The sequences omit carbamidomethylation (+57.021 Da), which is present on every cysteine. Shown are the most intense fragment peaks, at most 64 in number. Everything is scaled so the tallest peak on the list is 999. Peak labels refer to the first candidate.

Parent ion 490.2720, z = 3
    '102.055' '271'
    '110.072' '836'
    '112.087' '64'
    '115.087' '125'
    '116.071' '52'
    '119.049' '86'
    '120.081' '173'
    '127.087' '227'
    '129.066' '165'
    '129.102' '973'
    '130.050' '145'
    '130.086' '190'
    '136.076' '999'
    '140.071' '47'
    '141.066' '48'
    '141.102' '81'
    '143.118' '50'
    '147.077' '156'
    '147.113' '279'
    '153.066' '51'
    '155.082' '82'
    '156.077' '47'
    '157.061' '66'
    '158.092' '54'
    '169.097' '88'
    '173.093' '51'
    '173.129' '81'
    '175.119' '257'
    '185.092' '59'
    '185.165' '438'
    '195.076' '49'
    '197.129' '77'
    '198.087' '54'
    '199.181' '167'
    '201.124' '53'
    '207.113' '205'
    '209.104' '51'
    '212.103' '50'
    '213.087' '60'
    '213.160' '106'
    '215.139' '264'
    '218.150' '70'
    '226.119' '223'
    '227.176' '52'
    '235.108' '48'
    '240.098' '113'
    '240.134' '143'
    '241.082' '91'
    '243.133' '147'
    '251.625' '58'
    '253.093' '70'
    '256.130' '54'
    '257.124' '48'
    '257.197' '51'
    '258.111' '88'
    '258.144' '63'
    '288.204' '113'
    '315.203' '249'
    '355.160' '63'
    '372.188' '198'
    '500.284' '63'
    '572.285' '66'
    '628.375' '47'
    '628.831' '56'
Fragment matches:
- y1, 147.077
- y3, 372.188
- y4, 500.284
- y5, 628.375
- y9(2+), 572.285
- y10(2+), 628.831
- b2, 213.160
- y1-18, 129.066
- y1-17, 130.050
- y2-18, 257.124
- y2-17, 258.111
- y3-17, 355.160
- a2, 185.165
- Imm-E, 102.055
Sequences that fit: {"VLLEEQEKKPQQ": 0.90}
Mods: none
Theoretical neutral mass: 1467.7933 Da
Precursor mass error: +0.6 ppm
Bonds covered: 6 of 11
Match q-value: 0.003
Order not fixed by the main ion series: V1-L2, E4-E7, P10-Q11

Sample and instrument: Proteolysis was carried out with trypsin. Fragmentation | HCD.